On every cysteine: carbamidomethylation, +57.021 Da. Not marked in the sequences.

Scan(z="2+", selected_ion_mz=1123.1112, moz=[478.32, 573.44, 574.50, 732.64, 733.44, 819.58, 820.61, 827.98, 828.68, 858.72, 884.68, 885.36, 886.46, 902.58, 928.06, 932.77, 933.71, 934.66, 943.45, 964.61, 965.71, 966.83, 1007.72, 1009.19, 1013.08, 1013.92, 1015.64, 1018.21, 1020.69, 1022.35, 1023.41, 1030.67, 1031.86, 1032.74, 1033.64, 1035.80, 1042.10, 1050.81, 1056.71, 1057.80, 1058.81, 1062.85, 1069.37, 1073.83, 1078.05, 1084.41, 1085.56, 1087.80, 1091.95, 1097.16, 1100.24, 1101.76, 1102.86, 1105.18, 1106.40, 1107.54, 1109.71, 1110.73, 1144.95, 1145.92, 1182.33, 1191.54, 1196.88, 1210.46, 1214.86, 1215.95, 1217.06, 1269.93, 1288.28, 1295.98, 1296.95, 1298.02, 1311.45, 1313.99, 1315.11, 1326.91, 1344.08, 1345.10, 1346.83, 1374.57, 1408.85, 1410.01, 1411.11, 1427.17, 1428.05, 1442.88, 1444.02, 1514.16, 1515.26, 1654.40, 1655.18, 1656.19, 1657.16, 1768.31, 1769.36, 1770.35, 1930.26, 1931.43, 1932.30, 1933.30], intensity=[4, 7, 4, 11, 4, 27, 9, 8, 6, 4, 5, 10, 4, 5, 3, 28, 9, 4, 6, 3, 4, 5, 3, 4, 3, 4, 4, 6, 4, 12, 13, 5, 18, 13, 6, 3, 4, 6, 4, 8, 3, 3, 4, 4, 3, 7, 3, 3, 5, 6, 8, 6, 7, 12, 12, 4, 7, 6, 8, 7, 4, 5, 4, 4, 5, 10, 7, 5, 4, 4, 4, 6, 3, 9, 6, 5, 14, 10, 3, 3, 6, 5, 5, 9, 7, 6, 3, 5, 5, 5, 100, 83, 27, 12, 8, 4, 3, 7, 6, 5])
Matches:
* NSIYLPDVQALVISGSAAEGLK (prob. 99%)
PTMs: none | Monoisotopic mass: 2244.2002 Da | Bond coverage: 10 of 21 | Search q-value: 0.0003 | From protein: DUF5077 domain-containing protein (SELMODRAFT_441509, D8RK59) | Species: Selaginella moellendorffii | Measured neutral mass: 2244.208 Da | Stretches of unproven order: N1-I3, P6-V8, G15-K22
Assigned peaks: {"1655.18": "y17+", "1656.19": "y17+ M+1", "932.77": "y10+", "819.58": "y9+", "1031.86": "y11+", "1344.08": "y14+", "1032.74": "y11+ M+1", "1768.31": "y18+", "732.64": "y8+", "1345.10": "y14+ M+1", "1215.95": "y13+", "1313.99": "b12+", "933.71": "y10+ M+1", "820.61": "y9+ M+1", "1427.17": "b13+", "1144.95": "y12+", "1769.36": "y18+ M+1", "1428.05": "b13+ M+1", "1217.06": "y13+ M+1", "1931.43": "y19+", "1101.76": "b10+", "1932.30": "y19+ M+1", "1315.11": "b12+ M+1", "1214.86": "b11+", "1515.26": "b14+ M+1", "1514.16": "b14+", "884.68": "b8-H2O+", "1296.95": "b12-NH3+", "1196.88": "b11-H2O+", "1073.83": "a10+", "1295.98": "b12-H2O+"}

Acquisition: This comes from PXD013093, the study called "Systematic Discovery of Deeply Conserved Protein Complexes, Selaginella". The biological source of the sample is Selaginella moellendorffii. Conditions of this sample: run type: fraction series; material: green tissue; extract: native protein extract, size exclusion chromatography; fraction: SEC fraction 30. Digested with trypsin. Data acquired on Orbitrap Fusion Lumos. Fragment tolerance: 0.5 m/z.